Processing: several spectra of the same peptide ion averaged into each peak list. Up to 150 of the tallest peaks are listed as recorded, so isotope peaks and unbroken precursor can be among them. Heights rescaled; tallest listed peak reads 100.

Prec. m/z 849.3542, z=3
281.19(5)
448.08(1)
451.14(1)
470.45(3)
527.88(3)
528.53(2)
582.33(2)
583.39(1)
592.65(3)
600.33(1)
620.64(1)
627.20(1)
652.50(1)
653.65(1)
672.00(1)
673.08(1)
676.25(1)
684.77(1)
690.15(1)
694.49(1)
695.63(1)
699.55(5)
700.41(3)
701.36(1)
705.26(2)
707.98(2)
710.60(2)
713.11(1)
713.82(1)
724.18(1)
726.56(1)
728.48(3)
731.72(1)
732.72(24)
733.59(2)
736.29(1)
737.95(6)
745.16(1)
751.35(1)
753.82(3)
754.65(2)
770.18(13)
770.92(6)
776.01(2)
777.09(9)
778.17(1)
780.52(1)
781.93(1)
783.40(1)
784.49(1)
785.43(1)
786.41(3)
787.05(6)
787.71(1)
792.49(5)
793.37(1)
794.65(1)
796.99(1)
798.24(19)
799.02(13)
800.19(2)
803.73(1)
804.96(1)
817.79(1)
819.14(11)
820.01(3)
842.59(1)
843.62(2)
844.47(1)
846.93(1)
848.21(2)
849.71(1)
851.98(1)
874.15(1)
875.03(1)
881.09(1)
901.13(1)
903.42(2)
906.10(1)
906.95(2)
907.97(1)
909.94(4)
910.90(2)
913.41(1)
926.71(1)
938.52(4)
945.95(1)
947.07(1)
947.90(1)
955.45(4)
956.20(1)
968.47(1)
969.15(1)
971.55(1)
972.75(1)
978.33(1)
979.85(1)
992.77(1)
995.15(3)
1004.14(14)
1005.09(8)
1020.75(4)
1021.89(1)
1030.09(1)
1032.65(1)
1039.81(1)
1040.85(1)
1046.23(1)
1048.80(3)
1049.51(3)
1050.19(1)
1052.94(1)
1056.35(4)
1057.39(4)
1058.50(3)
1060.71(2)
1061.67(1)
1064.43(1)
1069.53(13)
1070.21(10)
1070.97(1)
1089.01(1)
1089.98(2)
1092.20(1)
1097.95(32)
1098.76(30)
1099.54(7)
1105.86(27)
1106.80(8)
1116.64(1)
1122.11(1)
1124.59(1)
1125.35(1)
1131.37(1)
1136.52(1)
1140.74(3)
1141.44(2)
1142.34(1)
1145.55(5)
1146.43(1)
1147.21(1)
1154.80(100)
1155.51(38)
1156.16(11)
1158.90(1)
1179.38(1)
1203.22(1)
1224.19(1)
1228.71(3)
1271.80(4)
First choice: K[+28.0313]KVEEVK[+28.0313]DES[+79.9663]S[+79.9663]DDAGMMGLFD
Match confidence: high
Matched intensity: 4%; Protein match: Large ribosomal subunit protein P2x (RPP2C, Q9LH85); Protein positions: 95-115; Taxon: Arabidopsis thaliana; Residues the ladder does not order: K1-A14, G15-M16, M17-L19, F20-D21
Assigned peaks: 281.19: y2+, 582.33: y5+, 770.18: y7+, 583.39: y5+ M+1

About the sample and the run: Taxonomy: Arabidopsis thaliana. Fragmentation: CID. MS2 resolution: low (0.5 m/z tolerance).